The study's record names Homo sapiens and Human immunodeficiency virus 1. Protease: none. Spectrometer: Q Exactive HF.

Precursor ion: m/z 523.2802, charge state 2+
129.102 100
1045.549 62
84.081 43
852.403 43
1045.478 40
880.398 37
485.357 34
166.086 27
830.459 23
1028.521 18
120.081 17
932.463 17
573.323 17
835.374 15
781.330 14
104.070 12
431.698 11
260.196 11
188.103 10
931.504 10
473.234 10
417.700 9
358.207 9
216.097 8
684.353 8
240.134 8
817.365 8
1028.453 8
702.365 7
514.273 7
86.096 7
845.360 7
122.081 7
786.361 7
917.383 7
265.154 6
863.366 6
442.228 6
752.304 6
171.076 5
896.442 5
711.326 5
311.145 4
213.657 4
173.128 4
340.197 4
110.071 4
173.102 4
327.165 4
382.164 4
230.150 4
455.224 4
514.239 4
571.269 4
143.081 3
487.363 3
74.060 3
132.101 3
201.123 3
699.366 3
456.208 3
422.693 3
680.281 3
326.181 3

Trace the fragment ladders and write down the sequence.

With m/z 523.2802 and charge 2+, the precursor has a neutral mass of 1044.546 Da.

Here is the y series, read from the C-terminus and starting from water plus a proton (19.018):
y1 132.101: +113.083 = L/I
y2 260.196: +128.095 = K
y(n) 573.323: +313.127 = a gap (residues unknown)
y(n) 702.365: +129.042 = E
y(n) 830.459: +128.094 = K
y(n) 931.504: +101.045 = T
Subtract the last y ion from the whole peptide (MH+): 114.05 = N

b-ion ladder, read starting at the N-terminus, from a single proton (1.007):
b2 216.097: +215.090 = a gap (could be N + T, or Q + S, in either order)
b4 473.234: +257.137 = a gap (could be E + K, or R + T, in either order)
b(n) 786.361: +313.127 = a gap (residues unknown)
From: last b ion; to: whole peptide (MH+ - H2O); difference: 241.18 = a gap (could be K + L/I, in either order)

The steps fix NTKE[313.127]KL, where a mass stands for residues that they leave open. L = Leu or Ile.

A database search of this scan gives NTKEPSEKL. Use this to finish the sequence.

Gap 313.127 -> PSE (313.127)
Peptide mass: 1044.545 Da (calculated).

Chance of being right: 0.99
Ion assignments: 132.101 (y1); 260.196 (y2); 573.323 (y5); 702.365 (y6); 830.459 (y7); 931.504 (y8); 216.097 (b2); 473.234 (b4); 786.361 (b7); 684.353 (y6-H2O); 326.181 (b3-H2O); 327.165 (b3-NH3); 455.224 (b4-H2O); 456.208 (b4-NH3); 896.442 (b8-H2O); 188.103 (a2); 514.273 (precursor-H2O(2+)); 1045.549 (precursor); 74.060 (imm T); 84.081 (imm K-NH3); 86.096 (imm L/I)